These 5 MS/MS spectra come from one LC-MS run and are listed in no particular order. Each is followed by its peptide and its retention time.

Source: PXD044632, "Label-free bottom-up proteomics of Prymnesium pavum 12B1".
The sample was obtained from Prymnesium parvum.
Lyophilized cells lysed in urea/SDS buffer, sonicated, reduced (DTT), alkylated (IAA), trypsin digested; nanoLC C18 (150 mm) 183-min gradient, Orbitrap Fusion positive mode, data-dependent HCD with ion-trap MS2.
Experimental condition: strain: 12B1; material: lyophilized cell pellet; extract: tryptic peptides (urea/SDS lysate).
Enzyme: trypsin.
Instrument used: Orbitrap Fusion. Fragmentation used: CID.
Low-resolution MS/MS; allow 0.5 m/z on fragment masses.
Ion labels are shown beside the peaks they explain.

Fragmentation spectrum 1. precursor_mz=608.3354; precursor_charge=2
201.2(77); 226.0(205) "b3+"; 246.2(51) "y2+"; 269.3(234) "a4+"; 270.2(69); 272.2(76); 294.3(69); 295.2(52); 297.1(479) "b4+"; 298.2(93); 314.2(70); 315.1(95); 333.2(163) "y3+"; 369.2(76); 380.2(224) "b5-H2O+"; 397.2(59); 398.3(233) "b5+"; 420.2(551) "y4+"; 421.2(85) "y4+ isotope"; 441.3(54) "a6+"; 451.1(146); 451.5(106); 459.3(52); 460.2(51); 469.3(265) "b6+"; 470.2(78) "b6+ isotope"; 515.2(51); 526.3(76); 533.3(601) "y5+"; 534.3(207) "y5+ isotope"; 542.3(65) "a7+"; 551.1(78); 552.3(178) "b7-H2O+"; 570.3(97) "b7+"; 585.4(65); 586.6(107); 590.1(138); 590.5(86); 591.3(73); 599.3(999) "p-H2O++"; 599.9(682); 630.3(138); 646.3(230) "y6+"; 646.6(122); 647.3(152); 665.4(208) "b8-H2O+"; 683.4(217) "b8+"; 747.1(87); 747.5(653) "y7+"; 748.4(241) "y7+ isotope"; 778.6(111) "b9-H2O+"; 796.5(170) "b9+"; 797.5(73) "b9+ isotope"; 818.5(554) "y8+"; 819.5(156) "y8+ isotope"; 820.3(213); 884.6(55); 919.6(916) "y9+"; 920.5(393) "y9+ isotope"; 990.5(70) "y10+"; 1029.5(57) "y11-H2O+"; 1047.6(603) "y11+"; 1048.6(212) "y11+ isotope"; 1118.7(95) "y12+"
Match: PAGATATILSSAR
Assignment confidence: 99%
tR = 54.7 min

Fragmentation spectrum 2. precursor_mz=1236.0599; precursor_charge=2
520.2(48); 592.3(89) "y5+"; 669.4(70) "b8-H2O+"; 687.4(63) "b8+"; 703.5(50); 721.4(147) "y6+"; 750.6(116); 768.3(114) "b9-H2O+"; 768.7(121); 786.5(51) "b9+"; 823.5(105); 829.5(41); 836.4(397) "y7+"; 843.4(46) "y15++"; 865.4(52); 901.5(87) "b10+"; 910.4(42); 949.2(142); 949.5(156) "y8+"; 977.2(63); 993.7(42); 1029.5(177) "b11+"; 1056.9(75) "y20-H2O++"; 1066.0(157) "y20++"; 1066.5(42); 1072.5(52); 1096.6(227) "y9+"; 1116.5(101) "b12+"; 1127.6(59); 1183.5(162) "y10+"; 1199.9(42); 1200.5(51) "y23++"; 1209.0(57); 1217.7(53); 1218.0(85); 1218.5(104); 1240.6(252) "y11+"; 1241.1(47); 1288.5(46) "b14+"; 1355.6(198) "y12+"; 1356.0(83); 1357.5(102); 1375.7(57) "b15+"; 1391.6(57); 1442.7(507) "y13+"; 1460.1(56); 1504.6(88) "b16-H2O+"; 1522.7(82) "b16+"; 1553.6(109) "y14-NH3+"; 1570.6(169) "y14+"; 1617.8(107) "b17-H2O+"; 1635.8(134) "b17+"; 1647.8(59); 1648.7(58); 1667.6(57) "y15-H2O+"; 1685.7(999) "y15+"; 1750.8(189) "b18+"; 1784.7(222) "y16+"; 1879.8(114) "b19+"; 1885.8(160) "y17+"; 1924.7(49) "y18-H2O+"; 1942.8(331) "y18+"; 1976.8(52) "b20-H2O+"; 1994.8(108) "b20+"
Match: AGIVTSGTVDQSDGSFLDEDQMAK
Assignment confidence: 99%
tR = 87.8 min

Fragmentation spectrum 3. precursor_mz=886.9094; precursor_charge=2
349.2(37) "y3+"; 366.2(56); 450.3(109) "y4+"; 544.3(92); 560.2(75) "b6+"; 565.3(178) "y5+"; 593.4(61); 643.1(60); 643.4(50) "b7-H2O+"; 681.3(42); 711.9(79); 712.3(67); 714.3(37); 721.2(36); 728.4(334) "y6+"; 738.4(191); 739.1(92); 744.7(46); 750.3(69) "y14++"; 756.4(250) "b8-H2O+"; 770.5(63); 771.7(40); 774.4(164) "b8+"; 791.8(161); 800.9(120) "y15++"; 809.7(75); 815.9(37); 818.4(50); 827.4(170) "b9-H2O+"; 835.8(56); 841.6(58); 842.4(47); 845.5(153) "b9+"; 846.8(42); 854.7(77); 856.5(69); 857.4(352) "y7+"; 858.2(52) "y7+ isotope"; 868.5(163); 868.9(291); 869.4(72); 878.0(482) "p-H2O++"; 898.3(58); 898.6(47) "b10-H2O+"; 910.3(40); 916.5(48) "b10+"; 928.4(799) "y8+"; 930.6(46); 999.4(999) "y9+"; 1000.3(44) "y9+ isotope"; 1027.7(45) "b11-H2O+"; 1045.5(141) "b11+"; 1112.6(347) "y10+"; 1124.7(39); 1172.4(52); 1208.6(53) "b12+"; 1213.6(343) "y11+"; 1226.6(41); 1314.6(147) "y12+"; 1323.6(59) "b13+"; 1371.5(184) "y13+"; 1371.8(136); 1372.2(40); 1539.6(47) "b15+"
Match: ATTQGTTLAAEYDTDSK
Assignment confidence: 99%
tR = 52.8 min

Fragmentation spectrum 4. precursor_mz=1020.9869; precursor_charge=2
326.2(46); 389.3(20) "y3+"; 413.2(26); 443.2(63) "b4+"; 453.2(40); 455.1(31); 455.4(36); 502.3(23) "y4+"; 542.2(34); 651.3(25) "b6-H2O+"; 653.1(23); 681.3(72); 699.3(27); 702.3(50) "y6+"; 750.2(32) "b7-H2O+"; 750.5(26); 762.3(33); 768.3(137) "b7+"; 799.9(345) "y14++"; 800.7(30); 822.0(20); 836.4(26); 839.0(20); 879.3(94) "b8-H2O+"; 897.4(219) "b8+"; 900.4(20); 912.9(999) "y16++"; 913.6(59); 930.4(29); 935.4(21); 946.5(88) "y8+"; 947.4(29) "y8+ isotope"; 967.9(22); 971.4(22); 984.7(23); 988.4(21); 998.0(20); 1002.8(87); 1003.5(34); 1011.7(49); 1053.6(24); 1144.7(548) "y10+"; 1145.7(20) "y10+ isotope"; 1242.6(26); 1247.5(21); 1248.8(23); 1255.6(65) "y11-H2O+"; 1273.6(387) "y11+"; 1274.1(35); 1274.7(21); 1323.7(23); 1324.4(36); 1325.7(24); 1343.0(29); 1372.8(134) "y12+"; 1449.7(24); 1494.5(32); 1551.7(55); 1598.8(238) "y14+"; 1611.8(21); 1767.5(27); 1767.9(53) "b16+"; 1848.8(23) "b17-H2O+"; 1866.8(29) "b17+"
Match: SEPEPEVEPTPFAELDVR
Assignment confidence: 99%
tR = 97.1 min

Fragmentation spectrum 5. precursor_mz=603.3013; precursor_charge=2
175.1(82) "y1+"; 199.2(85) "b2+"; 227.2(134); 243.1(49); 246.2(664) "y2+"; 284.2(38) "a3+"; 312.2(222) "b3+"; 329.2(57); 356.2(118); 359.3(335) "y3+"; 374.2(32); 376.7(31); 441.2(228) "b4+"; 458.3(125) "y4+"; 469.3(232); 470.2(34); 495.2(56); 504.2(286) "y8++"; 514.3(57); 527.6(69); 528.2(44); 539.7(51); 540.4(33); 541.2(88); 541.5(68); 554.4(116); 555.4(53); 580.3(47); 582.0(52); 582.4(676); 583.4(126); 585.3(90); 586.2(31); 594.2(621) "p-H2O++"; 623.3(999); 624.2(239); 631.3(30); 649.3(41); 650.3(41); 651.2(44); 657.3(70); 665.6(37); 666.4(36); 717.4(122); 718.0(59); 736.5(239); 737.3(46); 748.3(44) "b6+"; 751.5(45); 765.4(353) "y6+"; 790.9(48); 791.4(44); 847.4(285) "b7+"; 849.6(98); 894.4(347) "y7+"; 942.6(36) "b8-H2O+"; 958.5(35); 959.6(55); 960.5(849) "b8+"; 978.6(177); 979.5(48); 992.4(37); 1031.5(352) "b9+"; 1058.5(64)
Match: [Formyl]-VALEC[Carbamidomethyl]M[Oxidation]VLAR
Assignment confidence: 90%
tR = 92.9 min